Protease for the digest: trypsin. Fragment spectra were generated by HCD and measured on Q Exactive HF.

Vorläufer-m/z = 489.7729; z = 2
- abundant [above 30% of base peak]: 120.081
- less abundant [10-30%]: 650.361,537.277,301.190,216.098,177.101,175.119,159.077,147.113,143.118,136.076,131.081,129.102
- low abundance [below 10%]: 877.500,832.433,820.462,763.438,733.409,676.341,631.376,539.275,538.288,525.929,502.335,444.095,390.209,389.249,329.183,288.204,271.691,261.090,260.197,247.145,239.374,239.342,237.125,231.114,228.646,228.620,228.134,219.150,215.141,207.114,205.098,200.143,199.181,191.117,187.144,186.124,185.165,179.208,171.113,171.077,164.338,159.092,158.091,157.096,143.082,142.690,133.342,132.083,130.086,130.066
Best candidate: TGGLIFSQR (very strong)
PTMs: none
Chemical formula: C43H71N13O13
Calculated mass: 977.5294 Da
Mass error: +1.9 ppm
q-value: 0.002
Marked peaks: 120.081 (F immonium) | 216.098 (b3) | 175.119 (y1) | 650.361 (y5) | 159.077 (b2) | 537.277 (y4) | 143.118 (GL-CO internal) | 131.081 (a2) | 329.183 (b4) | 820.462 (y7) | 390.209 (y3) | 171.113 (GL internal) | 228.134 (GGL internal) | 763.438 (y6) | 877.500 (y8) | 132.083 (a2 iso1) | 158.091 (y1-NH3)